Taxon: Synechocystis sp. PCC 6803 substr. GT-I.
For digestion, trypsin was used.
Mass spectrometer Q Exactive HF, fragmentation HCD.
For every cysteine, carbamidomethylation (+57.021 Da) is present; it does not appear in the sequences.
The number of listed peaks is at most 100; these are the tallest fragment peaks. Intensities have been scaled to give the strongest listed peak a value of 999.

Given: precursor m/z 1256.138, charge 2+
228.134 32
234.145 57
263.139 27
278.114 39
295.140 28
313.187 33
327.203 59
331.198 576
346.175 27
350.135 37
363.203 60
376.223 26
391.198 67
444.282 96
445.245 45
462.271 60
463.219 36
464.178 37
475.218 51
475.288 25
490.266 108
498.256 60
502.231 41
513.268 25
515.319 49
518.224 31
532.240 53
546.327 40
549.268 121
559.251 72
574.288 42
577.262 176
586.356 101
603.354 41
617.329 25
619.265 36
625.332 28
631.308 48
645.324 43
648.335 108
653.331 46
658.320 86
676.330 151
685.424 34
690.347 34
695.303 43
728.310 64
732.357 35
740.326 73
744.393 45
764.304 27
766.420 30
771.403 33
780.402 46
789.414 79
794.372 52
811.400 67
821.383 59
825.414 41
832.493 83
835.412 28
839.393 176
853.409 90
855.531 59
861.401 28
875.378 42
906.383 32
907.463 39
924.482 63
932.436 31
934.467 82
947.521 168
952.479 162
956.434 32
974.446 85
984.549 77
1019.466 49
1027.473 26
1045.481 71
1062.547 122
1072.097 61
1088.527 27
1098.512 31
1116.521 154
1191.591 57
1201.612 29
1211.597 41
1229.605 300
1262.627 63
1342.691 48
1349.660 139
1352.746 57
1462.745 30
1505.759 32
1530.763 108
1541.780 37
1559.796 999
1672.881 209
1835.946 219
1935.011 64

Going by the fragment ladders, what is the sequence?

Precursor m/z = 1256.138, charge = 2+, neutral mass = 2510.261 Da.

y ladder from the C-terminus, baseline water + proton = 19.018:
y2 234.145: +215.127 = tentatively K + S, order unknown
y3 331.198: +97.053 = P
y4 444.282: +113.084 = L/I
y5 515.319: +71.037 = A
y6 586.356: +71.037 = A
y7 685.424: +99.068 = V
y8 832.493: +147.069 = F
y9 947.521: +115.028 = D
y10 1062.547: +115.026 = a gap consistent with D
y11 1191.591: +129.044 = E
y12 1262.627: +71.036 = A
y13 1349.660: +87.033 = S
y14 1462.745: +113.085 = L/I
y15 1559.796: +97.051 = P
y16 1672.881: +113.085 = L/I
y17 1835.946: +163.065 = Y
y18 1935.011: +99.065 = V
MH+ exceeds the last y ion by 576.26, corresponding to a gap, left open

b ladder, starting at 1.007 for a proton, read from the N-terminus:
b? 350.135: +349.128 = tentatively W + Y, order unknown
b? 464.178: +114.043 = a gap consistent with N, or G + G
b? 577.262: +113.084 = L/I
b? 676.330: +99.068 = V
b? 839.393: +163.063 = Y
b? 952.479: +113.086 = L/I

Partial sequence: [349.128][114.043]LVYLPLSAE[115.026]DFVAALP[215.127]. Any L could be I.

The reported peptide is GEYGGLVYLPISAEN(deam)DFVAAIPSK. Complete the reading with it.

GEY weighs 349.127, for the gap of 349.128.
GG weighs 114.043, for the gap of 114.043.
N(deam) weighs 115.027, for the gap of 115.026.
SK weighs 215.127, for the gap of 215.127.
Calculated mass 2510.258 Da; observed 2510.261 Da.

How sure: confident
Fragment ions: 228.134 (internal GGL) | 234.145 (y2) | 263.139 (internal VY) | 278.114 (internal YGG) | 313.187 (y3-H2O) | 327.203 (internal GGLV) | 331.198 (y3) | 350.135 (b3) | 376.223 (internal LVY) | 391.198 (internal YGGL) | 444.282 (y4) | 464.178 (b5) | 498.256 (internal PISAE) | 515.319 (y5) | 549.268 (a6) | 559.251 (b6-H2O) | 577.262 (b6) | 586.356 (y6) | 648.335 (a7) | 658.320 (b7-H2O) | 676.330 (b7) | 685.424 (y7) | 771.403 (y15-H2O^2+) | 780.402 (y15^2+) | 811.400 (a8) | 821.383 (b8-H2O) | 832.493 (y8) | 839.393 (b8) | 924.482 (a9) | 934.467 (b9-H2O) | 947.521 (y9) | 952.479 (b9) | 1062.547 (y10) | 1191.591 (y11) | 1262.627 (y12) | 1349.660 (y13) | 1462.745 (y14) | 1541.780 (y15-H2O) | 1559.796 (y15) | 1672.881 (y16) | 1835.946 (y17) | 1935.011 (y18)